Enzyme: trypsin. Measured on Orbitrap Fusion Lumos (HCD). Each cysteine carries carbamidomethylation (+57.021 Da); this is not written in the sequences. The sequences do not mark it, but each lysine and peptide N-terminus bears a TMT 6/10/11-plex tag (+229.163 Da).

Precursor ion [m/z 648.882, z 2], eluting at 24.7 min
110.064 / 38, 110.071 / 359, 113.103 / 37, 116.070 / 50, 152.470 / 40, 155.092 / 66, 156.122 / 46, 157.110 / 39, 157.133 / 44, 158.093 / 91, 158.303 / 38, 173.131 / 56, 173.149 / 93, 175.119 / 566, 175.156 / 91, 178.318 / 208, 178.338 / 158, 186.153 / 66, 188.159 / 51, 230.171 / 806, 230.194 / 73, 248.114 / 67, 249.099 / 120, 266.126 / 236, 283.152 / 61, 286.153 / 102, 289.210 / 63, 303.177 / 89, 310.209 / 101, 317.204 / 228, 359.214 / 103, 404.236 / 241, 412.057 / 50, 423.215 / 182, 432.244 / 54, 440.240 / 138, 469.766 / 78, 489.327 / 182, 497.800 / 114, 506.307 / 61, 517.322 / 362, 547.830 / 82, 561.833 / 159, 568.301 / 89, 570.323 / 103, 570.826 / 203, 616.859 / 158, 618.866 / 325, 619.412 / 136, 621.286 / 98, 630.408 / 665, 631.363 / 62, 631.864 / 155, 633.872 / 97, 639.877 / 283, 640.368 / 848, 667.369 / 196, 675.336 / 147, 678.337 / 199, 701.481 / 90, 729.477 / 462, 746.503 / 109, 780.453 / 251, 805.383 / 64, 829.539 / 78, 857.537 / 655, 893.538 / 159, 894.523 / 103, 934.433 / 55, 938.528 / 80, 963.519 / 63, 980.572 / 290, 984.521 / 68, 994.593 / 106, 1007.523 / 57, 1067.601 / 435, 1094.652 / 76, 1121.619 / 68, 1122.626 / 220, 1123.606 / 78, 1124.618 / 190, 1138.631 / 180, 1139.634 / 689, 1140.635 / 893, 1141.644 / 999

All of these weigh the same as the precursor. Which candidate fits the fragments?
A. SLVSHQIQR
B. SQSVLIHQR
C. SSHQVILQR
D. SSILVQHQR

SSILVQHQR, option D. Compare the matched b and y ions: 8 for A, 11 for B, 10 for C and 17 for D.

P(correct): 99%
Assignments:
imm H: 110.071
y1-H2O: 157.110
y1-NH3: 158.093
y1: 175.119
tag ion: 230.171
internal QH: 266.126
y2-NH3: 286.153
a1: 289.210
y2: 303.177
b1: 317.204
b2: 404.236
y3-NH3: 423.215
y3: 440.240
a3: 489.327
b7 2+: 497.800
b3: 517.322
b8 2+: 561.833
y4: 568.301
b4: 630.408
precursor-H2O 2+: 639.877
precursor-NH3 2+: 640.368
y5: 667.369
a5: 701.481
b5: 729.477
y6: 780.453
a6: 829.539
b6: 857.537
y7: 893.538
y8: 980.572
b7: 994.593